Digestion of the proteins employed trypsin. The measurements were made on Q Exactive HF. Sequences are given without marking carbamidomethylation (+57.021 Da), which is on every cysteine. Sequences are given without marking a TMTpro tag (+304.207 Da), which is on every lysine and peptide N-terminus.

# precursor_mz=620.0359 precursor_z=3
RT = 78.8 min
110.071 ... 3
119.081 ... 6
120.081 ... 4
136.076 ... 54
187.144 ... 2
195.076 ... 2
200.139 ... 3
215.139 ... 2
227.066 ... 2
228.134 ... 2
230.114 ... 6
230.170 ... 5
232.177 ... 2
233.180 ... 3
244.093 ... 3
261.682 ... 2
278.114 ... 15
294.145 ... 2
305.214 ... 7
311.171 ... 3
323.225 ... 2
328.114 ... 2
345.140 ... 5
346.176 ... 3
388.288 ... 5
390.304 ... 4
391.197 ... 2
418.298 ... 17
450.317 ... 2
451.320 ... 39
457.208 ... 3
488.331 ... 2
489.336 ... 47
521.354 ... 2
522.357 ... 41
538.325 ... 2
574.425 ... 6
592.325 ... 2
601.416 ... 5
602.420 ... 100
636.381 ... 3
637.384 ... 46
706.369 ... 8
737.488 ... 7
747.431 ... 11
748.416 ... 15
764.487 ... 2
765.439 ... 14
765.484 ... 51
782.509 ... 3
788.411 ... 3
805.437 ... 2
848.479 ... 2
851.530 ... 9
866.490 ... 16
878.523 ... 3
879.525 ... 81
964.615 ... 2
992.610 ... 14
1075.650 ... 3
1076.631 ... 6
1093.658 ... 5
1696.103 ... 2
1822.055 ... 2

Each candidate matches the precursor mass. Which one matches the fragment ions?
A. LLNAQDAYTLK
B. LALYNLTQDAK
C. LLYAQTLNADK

B

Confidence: very strong, 99%
Fragment annotation: imm(Y) (136.08), internal LT-CO (187.14), internal NL-CO (200.14), internal LT (215.14), internal NL (228.13), internal TQ (230.11), internal QD (244.09), y2++ (261.68), internal YN (278.11), intact tag (305.21), internal TQD (345.14), a1 (390.30), internal LYN (391.20), b1 (418.30), y1 (451.32), b2 (489.34), y2 (522.36), a3 (574.43), b3 (602.42), y3 (637.38), a4 (737.49), y4-H2O (747.43), y4-NH3 (748.42), y4 (765.44), b4 (765.48), y5-H2O (848.48), a5 (851.53), y5 (866.49), b5 (879.53), a6 (964.62), b6 (992.61), b7-H2O (1075.65), b7-NH3 (1076.63), b7 (1093.66)